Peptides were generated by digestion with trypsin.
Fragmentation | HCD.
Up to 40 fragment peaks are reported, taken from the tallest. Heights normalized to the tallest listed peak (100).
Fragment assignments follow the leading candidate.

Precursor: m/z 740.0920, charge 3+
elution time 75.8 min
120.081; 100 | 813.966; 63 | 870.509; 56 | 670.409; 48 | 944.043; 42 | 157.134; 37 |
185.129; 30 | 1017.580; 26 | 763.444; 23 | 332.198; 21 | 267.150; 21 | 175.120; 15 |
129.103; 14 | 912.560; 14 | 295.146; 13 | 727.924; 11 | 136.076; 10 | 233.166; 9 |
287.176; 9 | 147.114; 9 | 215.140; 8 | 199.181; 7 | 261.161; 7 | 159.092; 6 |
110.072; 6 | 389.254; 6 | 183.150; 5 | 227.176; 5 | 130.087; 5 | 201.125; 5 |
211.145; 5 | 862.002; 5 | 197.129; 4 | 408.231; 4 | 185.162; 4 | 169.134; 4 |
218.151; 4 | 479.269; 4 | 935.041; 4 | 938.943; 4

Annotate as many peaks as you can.
  120.08 immonium F
  157.13 a2
  175.12 y1
  183.15 PI-CO internal
  185.13 b2
  197.13 LT-H2O internal
  211.15 PI internal
  215.14 LT internal
  233.17 LF-CO internal
  261.16 LF internal
  267.15 FF-CO internal
  295.15 FF internal
  332.20 b3
  389.25 y3
  408.23 LFF internal
  479.27 b4
  670.41 y12^2
  727.92 y13^2
  763.44 y14^2
  813.97 y15^2
  862.00 y16-NH3^2
  870.51 y16^2
  912.56 y8
  935.04 y17-H2O^2
  944.04 y17^2
  1017.58 y18^2

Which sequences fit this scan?
ALFFLTADGTLRPIAIELTR
Conf.: confident

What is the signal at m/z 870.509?
m/z 870.509: y16^2, the last 16 residues (LTADGTLRPIAIELTR), charge 2+.

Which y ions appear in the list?
y1, y3, y8, y12, y13, y14, y15, y16, y17 and y18.

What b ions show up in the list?
b2, b3 and b4.

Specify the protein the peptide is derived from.
Lipoxygenase (CFC21_075492, A0A9R1KXE3), residues 518 to 537; the same sequence is also encoded elsewhere (other genes: 1).